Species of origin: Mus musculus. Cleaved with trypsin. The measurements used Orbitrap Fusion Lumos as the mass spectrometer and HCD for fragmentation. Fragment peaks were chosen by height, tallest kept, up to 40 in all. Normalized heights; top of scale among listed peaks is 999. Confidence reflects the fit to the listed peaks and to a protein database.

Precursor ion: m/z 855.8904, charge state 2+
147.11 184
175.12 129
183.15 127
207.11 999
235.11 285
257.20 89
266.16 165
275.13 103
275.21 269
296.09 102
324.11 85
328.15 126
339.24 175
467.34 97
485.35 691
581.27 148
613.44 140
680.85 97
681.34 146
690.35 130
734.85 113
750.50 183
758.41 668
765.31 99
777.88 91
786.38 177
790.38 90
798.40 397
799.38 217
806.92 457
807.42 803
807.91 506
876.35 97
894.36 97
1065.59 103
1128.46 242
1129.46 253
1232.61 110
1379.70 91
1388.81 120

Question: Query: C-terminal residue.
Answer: That is lysine (K).

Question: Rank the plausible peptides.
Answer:
  SFES(ph)DAEDHKPLKK - 0.90
  S(ph)FESDAEDHKPLKK - 0.05
Too few site-determining ions to place the modification firmly.

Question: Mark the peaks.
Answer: 147.11 (y1), 275.21 (y2), 485.35 (y4), 613.44 (y5), 750.50 (y6), 1065.59 (y9), 235.11 (b2), 257.20 (y2-H2O), 467.34 (y4-H2O), 1128.46 (b10-H3PO4), 207.11 (a2), 339.24 (int(KPL)), 1129.46 (b10-H3PO4 iso1)

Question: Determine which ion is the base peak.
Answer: m/z 207.11 is due to a2, that is, the first 2 residues (SF), charge 1+, minus CO.

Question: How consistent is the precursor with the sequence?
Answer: The m/z should be 855.8904 in theory, so the error is 0.0 ppm.

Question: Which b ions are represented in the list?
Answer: b2.

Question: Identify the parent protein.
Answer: Isoform 3 of Neuronal cell adhesion molecule (Nrcam, Q810U4-3), residues 1179 to 1192.